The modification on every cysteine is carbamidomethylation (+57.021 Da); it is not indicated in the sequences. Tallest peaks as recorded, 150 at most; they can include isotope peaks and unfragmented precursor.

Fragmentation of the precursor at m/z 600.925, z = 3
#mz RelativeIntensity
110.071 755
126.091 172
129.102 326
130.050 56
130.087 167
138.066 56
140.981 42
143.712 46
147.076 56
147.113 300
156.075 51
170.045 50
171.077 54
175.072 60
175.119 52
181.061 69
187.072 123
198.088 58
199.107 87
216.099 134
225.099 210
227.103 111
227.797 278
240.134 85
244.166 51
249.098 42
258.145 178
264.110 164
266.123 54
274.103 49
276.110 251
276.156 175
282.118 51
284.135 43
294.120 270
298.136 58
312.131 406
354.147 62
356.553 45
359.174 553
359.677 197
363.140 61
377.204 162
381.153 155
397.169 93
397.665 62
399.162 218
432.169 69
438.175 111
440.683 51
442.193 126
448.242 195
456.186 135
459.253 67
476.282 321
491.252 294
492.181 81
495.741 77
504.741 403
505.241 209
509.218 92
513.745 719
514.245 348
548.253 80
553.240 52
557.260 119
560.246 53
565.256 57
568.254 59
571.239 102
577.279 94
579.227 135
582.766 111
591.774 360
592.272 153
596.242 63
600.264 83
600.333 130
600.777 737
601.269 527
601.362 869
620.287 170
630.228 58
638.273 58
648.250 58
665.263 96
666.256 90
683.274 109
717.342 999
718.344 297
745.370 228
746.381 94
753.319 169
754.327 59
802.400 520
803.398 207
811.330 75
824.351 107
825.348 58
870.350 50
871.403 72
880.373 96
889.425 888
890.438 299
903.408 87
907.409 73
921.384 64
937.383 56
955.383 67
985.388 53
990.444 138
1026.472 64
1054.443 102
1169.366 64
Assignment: QDHQSSQSGEPESQEK
Confidence in the match: 99%
PTMs: none
Calculated mass: 1799.7558 Da
Matched intensity: 32%
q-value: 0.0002
Neutral mass: 1799.753 Da
Residues whose order the peaks leave open: Q1-H3, S13-Q14
Explained peaks:
| m/z | ion |
|---|---|
| 110.071 | H immonium |
| 129.102 | y1-H2O |
| 130.087 | y1-NH3 |
| 147.113 | y1 |
| 216.099 | a2 |
| 258.145 | y2-H2O |
| 274.103 | int SGE |
| 276.156 | y2 |
| 359.174 | y6(2+) |
| 359.677 | y6(2+)+i |
| 363.140 | b3-H2O |
| 381.153 | b3 |
| 397.169 | b7-H2O(2+) |
| 440.683 | b8-H2O(2+) |
| 442.193 | int PESQ |
| 491.252 | y4 |
| 492.181 | b4-NH3 |
| 509.218 | b4 |
| 571.239 | int PESQE |
| 596.242 | b5 |
| 620.287 | y5 |
| 638.273 | y12-NH3(2+) |
| 665.263 | b6-H2O |
| 666.256 | b6-NH3 |
| 683.274 | b6 |
| 717.342 | y6 |
| 718.344 | y6+i |
| 811.330 | b7 |
| 903.408 | y8 |
| 937.383 | b9-H2O |
| 955.383 | b9 |
| 990.444 | y9 |
Probable co-eluting peptide: SSHSGPAEATEK (2+), giving b2 175.072, b3 312.131, y3 377.204, b4 399.162, y4 448.242, b5 456.186, b6 553.240, y5 577.279, y7 745.370, b8 753.319, y8 802.400, b9 824.351, y9 889.425, b11 1054.443

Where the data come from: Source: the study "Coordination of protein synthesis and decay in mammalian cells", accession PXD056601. Sample origin: Mus musculus. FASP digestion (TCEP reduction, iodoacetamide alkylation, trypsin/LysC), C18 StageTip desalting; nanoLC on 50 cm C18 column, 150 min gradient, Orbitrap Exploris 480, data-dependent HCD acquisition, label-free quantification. The proteins underwent trypsin digestion. Fragmentation was carried out by HCD, with Orbitrap Exploris 480 as the instrument.